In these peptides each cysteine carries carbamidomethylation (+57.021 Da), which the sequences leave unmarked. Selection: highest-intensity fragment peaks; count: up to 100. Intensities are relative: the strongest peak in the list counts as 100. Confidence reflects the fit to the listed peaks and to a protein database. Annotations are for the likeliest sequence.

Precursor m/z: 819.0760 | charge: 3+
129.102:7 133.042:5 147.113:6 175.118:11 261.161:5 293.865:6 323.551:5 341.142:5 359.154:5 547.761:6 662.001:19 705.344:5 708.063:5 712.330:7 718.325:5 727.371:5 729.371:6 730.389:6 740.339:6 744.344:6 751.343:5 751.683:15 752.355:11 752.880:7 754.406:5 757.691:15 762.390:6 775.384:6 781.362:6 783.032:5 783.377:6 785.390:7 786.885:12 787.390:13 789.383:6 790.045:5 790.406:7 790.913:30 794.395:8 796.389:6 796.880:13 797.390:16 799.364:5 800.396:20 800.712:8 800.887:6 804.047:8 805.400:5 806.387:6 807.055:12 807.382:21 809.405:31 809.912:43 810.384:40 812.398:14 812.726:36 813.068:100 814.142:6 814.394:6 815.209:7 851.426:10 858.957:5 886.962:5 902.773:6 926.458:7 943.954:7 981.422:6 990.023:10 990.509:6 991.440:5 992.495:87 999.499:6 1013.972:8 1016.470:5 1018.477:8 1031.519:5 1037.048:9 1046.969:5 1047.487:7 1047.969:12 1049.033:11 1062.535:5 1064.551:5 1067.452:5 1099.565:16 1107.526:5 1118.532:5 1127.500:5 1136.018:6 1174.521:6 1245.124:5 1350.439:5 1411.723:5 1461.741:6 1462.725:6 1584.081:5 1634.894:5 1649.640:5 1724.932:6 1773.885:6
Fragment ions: 133.042 -> immonium C(cam), 175.118 -> y1+, 341.142 -> b3-H2O+, 359.154 -> b3+, 727.371 -> y13++, 813.068 -> parent-H2O+++, 851.426 -> y15++, 943.954 -> y17++, 992.495 -> y18++, 1049.033 -> y19++, 1099.565 -> y20++
Interpretation: QETLPNATFCLISGHRPEAASR (0.90)
Elemental formula: C104H167N33O34S | Observed mass: 2454.206 Da | Stretches of unproven order: Q1-E2, N6-A7, T8-F9, C10-S21

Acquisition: The sample: run type: standard. These are HCD spectra. Source: synthetic peptides.